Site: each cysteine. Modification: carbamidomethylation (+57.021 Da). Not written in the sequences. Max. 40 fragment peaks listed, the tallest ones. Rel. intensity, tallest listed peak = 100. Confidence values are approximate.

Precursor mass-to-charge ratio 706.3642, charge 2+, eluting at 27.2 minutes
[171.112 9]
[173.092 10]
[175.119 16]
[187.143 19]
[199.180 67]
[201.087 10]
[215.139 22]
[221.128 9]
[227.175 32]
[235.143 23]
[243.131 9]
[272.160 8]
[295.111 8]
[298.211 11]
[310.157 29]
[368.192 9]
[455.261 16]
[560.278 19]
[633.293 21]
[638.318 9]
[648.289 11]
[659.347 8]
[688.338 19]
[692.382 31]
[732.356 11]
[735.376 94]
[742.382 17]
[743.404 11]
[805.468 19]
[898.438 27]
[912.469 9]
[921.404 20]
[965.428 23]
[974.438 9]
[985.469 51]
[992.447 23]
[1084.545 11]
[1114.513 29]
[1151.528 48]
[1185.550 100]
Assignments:
* 175.119 = y1 +R
* 638.318 = y5
* 735.376 = y6 +P
* 368.192 = y6 2+
* 898.438 = y7 +Y
* 985.469 = y8 +S
* 1114.513 = y9 +E
* 1185.550 = y10 +A
* 227.175 = b2 +LI
* 298.211 = b3 +A
* 199.180 = a2
* 173.092 = internal AE-CO
* 201.087 = internal AE
Candidate: LIAESYPFQTSR (99%)
Modified residues: none; Elemental formula: C64H98N16O20; Monoisotopic mass: 1410.7143 Da; Backbone bonds with an ion: 7 of 11; Precursor neutral mass: 1410.714 Da; Order not fixed by the main ion series: F8-S11

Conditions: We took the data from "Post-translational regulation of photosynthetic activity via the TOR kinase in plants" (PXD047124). The biological material was derived from Nicotiana benthamiana. Recorded for this sample: material: leaf; treatment: biotin labelling; extract: streptavidin enrichment of biotinylated proteins. The digestion used trypsin. Acquisition details: instrument Q Exactive, fragmentation HCD.